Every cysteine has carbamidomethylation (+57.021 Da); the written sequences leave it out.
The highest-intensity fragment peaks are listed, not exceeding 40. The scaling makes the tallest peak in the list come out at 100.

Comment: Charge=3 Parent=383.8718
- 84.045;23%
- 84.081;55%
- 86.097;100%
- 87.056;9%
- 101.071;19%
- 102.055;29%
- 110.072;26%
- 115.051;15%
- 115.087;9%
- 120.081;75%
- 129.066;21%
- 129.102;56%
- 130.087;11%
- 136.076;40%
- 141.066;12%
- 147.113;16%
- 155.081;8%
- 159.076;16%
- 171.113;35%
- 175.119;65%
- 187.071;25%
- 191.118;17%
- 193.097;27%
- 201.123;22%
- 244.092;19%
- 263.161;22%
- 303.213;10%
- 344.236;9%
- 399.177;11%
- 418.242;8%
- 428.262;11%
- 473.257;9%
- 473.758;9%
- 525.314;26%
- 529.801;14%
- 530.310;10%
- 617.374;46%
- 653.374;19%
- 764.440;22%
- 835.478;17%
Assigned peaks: y1 +R 175.119; y2 +K 303.213; y5 +SNL 617.374; y6 +F 764.440; y7 +A 835.478; y7++ 418.242; b2 +AG 129.066; y8-H2O++ 473.758; a2 101.071; internal GGE 244.092; imm E-H2O 84.045; imm K-NH3 84.081; imm L/I 86.097; imm N 87.056; imm E 102.055; imm F 120.081
Leading candidate: AGGEAFSNLKR 99%
Modifications: none | Elemental formula: C49H80N16O16 | Precursor mass error: -0.2 ppm | Intensity explained: 53% | Cleavages seen: 6 of 10 | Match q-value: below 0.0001 | Precursor neutral mass: 1148.594 Da

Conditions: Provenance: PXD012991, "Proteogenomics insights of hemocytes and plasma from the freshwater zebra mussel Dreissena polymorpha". Organism of origin: Dreissena polymorpha. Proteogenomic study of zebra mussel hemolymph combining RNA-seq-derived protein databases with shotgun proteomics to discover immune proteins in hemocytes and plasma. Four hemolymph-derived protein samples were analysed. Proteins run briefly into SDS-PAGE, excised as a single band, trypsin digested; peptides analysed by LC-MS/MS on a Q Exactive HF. For digestion, trypsin was used.